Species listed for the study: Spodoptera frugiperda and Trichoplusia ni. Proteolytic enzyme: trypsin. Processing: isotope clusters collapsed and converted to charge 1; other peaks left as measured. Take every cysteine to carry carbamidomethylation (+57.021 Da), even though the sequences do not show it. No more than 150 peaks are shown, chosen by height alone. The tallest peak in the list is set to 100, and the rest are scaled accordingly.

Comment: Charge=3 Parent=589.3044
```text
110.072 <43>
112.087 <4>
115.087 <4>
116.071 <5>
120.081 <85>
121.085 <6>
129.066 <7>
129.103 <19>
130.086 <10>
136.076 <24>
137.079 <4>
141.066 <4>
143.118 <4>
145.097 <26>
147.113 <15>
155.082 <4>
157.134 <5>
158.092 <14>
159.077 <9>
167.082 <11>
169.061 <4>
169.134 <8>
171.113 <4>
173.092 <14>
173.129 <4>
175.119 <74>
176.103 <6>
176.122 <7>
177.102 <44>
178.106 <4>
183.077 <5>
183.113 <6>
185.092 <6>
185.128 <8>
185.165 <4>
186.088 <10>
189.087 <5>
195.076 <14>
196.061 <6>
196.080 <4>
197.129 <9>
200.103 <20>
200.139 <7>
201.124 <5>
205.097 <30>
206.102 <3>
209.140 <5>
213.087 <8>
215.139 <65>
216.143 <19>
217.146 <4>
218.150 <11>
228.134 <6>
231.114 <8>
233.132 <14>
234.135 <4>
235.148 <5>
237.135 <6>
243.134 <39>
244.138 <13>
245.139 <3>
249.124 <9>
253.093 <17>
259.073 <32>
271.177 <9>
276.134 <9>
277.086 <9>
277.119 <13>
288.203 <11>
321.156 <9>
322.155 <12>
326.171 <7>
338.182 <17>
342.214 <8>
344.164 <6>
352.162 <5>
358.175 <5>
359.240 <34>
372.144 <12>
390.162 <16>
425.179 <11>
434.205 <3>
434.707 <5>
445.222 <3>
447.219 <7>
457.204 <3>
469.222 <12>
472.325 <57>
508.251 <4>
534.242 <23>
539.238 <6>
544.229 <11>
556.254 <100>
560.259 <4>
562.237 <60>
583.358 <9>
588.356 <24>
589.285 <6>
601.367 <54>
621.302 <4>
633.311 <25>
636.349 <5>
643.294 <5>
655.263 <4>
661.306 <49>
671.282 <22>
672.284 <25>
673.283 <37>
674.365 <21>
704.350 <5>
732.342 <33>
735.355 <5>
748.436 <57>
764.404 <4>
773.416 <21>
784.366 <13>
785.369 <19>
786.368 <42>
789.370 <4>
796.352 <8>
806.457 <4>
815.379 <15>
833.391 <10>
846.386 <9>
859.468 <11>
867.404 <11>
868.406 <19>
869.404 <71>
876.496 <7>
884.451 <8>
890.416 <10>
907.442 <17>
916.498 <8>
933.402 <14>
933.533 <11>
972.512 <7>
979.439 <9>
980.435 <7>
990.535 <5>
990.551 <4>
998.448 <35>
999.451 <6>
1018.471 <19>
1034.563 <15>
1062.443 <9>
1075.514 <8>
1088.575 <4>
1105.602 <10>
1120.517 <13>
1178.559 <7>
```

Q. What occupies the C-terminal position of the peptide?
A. Arginine, i.e. R.

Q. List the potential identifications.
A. TAHDHVATGQFEIALR
Assignment confidence: almost certain

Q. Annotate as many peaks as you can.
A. 175.119 [y1]; 288.203 [y2]; 359.240 [y3]; 472.325 [y4]; 601.367 [y5]; 748.436 [y6]; 876.496 [y7]; 1034.563 [y9]; 1105.602 [y10]; 173.092 [b2]; 425.179 [b4]; 562.237 [b5]; 661.306 [b6]; 732.342 [b7]; 833.391 [b8]; 890.416 [b9]; 1018.471 [b10]; 158.092 [y1-NH3]; 271.177 [y2-NH3]; 342.214 [y3-NH3]; 583.358 [y5-H2O]; 859.468 [y7-NH3]; 916.498 [y8-NH3]; 1088.575 [y10-NH3]; 155.082 [b2-H2O]; 544.229 [b5-H2O]; 643.294 [b6-H2O]; 322.155 [b6-H2O²⁺]; 815.379 [b8-H2O]; 145.097 [a2]; 534.242 [a5]; 633.311 [a6]; 704.350 [a7]; 352.162 [internal DHV]; 358.175 [internal ATGQ]; 434.205 [internal TGQF]; 110.072 [immonium H]; 112.087 [immonium R-NH3]; 120.081 [immonium F]; 121.085 [immonium F 13C]; 176.122 [y1 13C]

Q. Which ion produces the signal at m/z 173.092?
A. The ion b2 gives the peak at m/z 173.092; it corresponds to the first 2 residues (TA), charge 1+.